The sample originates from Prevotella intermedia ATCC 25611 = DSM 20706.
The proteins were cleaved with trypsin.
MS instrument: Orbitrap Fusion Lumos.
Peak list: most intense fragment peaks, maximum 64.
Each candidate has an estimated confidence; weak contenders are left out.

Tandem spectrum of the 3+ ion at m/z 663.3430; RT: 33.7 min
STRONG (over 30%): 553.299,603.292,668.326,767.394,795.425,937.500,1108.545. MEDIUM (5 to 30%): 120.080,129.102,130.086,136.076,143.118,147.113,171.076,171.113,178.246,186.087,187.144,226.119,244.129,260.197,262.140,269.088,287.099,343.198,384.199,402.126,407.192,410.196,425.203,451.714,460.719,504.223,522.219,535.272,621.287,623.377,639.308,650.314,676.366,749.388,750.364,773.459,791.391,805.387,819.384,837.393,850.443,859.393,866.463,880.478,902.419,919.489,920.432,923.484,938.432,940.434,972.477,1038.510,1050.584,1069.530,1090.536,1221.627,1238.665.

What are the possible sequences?
KNTC(+57.02)VFSTLGIVN(+0.98)KYDK, good

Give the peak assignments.
147.113  y1
262.140  y2
425.203  y3
553.299  y4
668.326  y5
767.394  y6
384.199  y6++
880.478  y7
937.500  y8
1050.584  y9
1238.665  y11
504.223  b4
603.292  b5
750.364  b6
837.393  b7
938.432  b8
1108.545  b10
1221.627  b11
129.102  y1-H2O
130.086  y1-NH3
244.129  y2-H2O
407.192  y3-H2O
650.314  y5-H2O
749.388  y6-H2O
919.489  y8-H2O
226.119  b2-NH3
819.384  b7-H2O
410.196  b7-H2O++
920.432  b8-H2O
460.719  b8-H2O++
1090.536  b10-H2O
143.118  internal LG-CO
171.113  internal LG
343.198  internal VN(+0.98)K
522.219  internal N(+0.98)KYD
120.080  Imm-F
136.076  Imm-Y